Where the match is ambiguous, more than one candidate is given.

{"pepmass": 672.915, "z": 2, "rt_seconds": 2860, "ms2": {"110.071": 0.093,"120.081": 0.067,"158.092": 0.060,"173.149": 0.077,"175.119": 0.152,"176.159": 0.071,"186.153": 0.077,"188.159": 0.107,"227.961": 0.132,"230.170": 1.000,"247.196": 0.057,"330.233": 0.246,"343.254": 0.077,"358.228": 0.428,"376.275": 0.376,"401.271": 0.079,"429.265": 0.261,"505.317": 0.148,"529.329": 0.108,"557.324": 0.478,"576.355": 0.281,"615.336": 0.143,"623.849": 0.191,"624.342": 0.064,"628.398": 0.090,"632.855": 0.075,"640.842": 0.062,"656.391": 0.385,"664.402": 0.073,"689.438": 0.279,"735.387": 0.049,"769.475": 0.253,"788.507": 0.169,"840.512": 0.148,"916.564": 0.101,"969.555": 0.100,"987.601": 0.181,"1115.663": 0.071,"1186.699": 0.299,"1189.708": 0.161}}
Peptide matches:
- [TMT6plex]-QAQVLAEK[TMT6plex] (confidence 99%)
Modifications: a TMT 6/10/11-plex tag on the N-terminus and a TMT 6/10/11-plex tag on K8 | Molecular formula: C54[13C]8H107N13[15N]2O17 | Calculated monoisotopic mass: 1343.8178 Da | Share of listed intensity explained: 71% | Bond coverage: 7 of 7 | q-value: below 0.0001 | From protein: Probable ATP-dependent RNA helicase kurz (kz, O46072) | Protein positions: 138-145 | Protein's organism: Drosophila melanogaster | Residues whose order the peaks leave open: none
Assignments: whole tag 230.17, a1 330.23, b1 358.23, y1 376.28, a2 401.27, b2 429.27, y2 505.32, a3 529.33, b3 557.32, y3 576.36, a4 628.40, b4 656.39, p-17^2 664.40, y4 689.44, b5 769.48, y5 788.51, b6 840.51, y6 916.56, b7 969.56, y7 987.60

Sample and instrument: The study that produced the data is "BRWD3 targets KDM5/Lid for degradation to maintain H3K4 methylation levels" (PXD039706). Taxonomy: Drosophila melanogaster. The sample: material: embryos; time: 18-24 h after egg laying; extract: anti-HA immunoprecipitation; mixed conditions: BRWD3-HA IP and Oregon-R control IP, 3 replicates each. Proteolysis: trypsin. Instrument used: Orbitrap Fusion. Fragmentation used: HCD.